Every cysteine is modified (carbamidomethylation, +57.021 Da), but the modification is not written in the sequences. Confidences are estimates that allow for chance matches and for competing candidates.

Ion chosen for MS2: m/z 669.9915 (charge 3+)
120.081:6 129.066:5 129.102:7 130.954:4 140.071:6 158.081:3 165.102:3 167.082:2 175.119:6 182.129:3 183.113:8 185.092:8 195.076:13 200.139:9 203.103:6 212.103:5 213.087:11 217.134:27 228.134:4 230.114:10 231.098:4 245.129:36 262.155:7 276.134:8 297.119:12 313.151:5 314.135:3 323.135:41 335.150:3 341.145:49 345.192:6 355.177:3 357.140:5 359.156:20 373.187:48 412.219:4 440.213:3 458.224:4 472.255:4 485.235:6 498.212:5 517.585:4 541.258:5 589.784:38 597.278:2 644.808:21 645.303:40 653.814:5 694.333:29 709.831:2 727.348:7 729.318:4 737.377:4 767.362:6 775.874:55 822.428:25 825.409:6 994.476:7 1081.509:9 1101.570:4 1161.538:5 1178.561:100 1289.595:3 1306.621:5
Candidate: ETQVPFQPSGDKPVYCR
Certainty: very strong
PTMs: only the fixed ones
Monoisotopic mass: 2006.9520 Da
Error: +0.3 ppm
Share of listed intensity explained: 82%
Cleavages seen: 14 of 16
Source protein: Zinc-binding protein (GQ588_05010, A0A857DFI9)
Matched peaks:
mz,ion
175.119,y1
335.150,y2
498.212,y3
597.278,y4
694.333,y5
822.428,y6
994.476,y8
1081.509,y9
541.258,y9^2
1178.561,y10
589.784,y10^2
1306.621,y11
653.814,y11^2
727.348,y12^2
775.874,y13^2
825.409,y14^2
231.098,b2
359.156,b3
458.224,b4
1161.538,y10-NH3
1289.595,y11-NH3
644.808,y11-H2O^2
645.303,y11-NH3^2
767.362,y13-NH3^2
213.087,b2-H2O
341.145,b3-H2O
440.213,b4-H2O
203.103,a2
167.082,int PS-H2O
185.092,int PS
200.139,int QV-CO
212.103,int TQ-H2O
217.134,int PF-CO
228.134,int QV
230.114,int TQ
245.129,int PF
276.134,int FQ
313.151,int QPS
357.140,int PSGD
373.187,int PFQ
472.255,int QVPF
485.235,int PSGDK
120.081,immonium F

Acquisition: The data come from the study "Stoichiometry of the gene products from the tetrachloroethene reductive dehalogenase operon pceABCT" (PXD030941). The sample was taken from Dehalobacter restrictus. Proteolysis: trypsin. Run on Orbitrap Exploris 480, fragmented with HCD.